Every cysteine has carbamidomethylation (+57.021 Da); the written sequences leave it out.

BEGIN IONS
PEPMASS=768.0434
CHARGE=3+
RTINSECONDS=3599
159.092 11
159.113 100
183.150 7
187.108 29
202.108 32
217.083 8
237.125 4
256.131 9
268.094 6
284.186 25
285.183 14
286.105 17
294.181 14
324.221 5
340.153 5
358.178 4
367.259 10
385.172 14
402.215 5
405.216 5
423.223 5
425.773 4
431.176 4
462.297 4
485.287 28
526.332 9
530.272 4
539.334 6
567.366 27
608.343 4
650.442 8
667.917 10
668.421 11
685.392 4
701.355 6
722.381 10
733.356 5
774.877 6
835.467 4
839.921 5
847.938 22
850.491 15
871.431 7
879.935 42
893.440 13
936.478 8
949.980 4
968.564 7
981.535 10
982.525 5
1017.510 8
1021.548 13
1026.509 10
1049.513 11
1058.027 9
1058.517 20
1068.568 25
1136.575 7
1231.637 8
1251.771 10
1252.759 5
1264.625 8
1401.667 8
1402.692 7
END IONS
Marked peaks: 294.181 is y2, 423.223 is y3, 608.343 is y5, 722.381 is y6, 835.467 is y7, 1021.548 is y8, 1136.575 is y9, 1264.625 is y10, 1401.667 is y11, 701.355 is y11++, 774.877 is y12++, 879.935 is y14++, 936.478 is y15++, 1058.517 is y17++, 187.108 is b2, 431.176 is b4, 405.216 is y3-H2O, 847.938 is y14-CH4SO++, 871.431 is y14-NH3++, 1026.509 is y17-CH4SO++, 1049.513 is y17-H2O++, 159.113 is a2, 358.178 is int(PIM(ox)), 159.092 is W immonium
Sequences that fit:
- SVS(fo)ELPIM(ox)HQDWLNGKEFK: more likely than not
Measured neutral mass: 2301.108 Da

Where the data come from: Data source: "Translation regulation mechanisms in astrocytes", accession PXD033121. Taxonomy: Mus musculus. For digestion, trypsin was used. Fragmentation was carried out by HCD, with Q Exactive HF as the instrument.